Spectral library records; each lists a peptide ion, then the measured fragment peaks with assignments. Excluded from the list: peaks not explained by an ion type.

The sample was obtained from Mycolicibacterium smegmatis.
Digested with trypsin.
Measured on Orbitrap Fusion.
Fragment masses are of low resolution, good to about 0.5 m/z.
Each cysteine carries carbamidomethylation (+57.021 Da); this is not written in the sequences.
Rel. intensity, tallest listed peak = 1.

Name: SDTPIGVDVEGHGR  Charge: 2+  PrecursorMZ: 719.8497
175.15 ... 0.15 [y(1) or a(2)]
203.06 ... 0.17 [b(2)]
232.10 ... 0.09 [y(2)]
286.16 ... 0.06 [b(3)-H2O]
304.17 ... 0.11 [b(3)]
369.19 ... 0.07 [y(3)]
401.19 ... 0.06 [b(4)]
426.24 ... 0.22 [y(4)]
463.34 ... 0.07 [y(9)^2]
519.88 ... 0.06 [y(10)^2]
555.33 ... 0.14 [y(5)]
568.44 ... 0.42 [y(11)^2]
654.39 ... 0.33 [y(6)]
655.43 ... 0.09 [y(6) 13C]
670.40 ... 0.17 [b(7)]
769.43 ... 0.47 [y(7)]
770.35 ... 0.11 [y(7) 13C]
868.46 ... 0.19 [y(8)]
925.52 ... 1.00 [y(9)]
926.51 ... 0.20 [y(9) 13C]
1038.55 ... 0.22 [y(10)]
1039.62 ... 0.08 [y(10) 13C]
1135.63 ... 0.29 [y(11)]
1136.65 ... 0.09 [y(11) 13C]
Estimated confidence: 99%

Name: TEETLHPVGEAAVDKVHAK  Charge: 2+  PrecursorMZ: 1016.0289
129.15 ... 0.12 [y(1)-H2O]
218.18 ... 0.09 [y(2)]
231.15 ... 0.21 [b(2)]
337.24 ... 0.07 [y(3)-H2O]
355.24 ... 0.58 [y(3)]
356.21 ... 0.08 [y(3) 13C]
360.10 ... 0.15 [b(3)]
443.16 ... 0.27 [b(4)-H2O]
444.12 ... 0.08 [b(4)-H2O 13C]
454.25 ... 0.22 [y(4)]
461.24 ... 0.31 [b(4)]
462.17 ... 0.08 [b(4) 13C]
546.32 ... 0.12 [a(5)]
556.31 ... 0.28 [b(5)-H2O]
574.26 ... 0.21 [b(5)]
575.31 ... 0.08 [b(5) 13C]
582.46 ... 0.28 [y(5)]
583.43 ... 0.10 [y(5) 13C]
661.18 ... 0.16 [y(13)^2]
683.34 ... 0.45 [a(6)]
693.32 ... 0.19 [b(6)-H2O]
711.33 ... 0.62 [b(6)]
796.48 ... 0.08 [y(7)]
808.32 ... 0.07 [b(7)]
867.49 ... 0.15 [y(8)]
879.46 ... 0.11 [a(8)]
943.26 ... 0.25 [b(18)^2]
1007.35 ... 1.00 [parent-H2O^2]
1124.64 ... 0.13 [y(11)]
1125.63 ... 0.09 [y(11) 13C]
1223.69 ... 0.07 [y(12)]
1303.74 ... 0.07 [y(13)-NH3]
1320.77 ... 0.79 [y(13)]
1321.72 ... 0.79 [y(13) 13C]
Estimated confidence: 99%

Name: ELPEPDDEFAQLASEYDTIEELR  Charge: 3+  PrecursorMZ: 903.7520
120.23 ... 0.39 [immonium F]
136.05 ... 0.43 [immonium Y]
175.19 ... 0.62 [y(1)]
215.20 ... 1.00 [a(2)]
243.16 ... 0.36 [b(2)]
288.28 ... 0.58 [y(2)]
417.18 ... 0.30 [y(3)]
546.23 ... 0.48 [y(4)]
659.48 ... 0.34 [y(5)]
742.47 ... 0.21 [y(6)-H2O]
760.44 ... 0.76 [y(6)]
761.39 ... 0.20 [y(6) 13C]
875.47 ... 0.54 [y(7)]
876.47 ... 0.38 [y(7) 13C]
1038.45 ... 0.73 [y(8)]
1039.53 ... 0.48 [y(8) 13C]
1072.43 ... 0.30 [b(9) or y(18)^2]
1167.57 ... 0.40 [y(9)]
1168.61 ... 0.22 [y(9) 13C]
1254.59 ... 0.70 [y(10)]
1325.60 ... 0.52 [y(11)]
1326.59 ... 0.34 [y(11) 13C]
Estimated confidence: 99%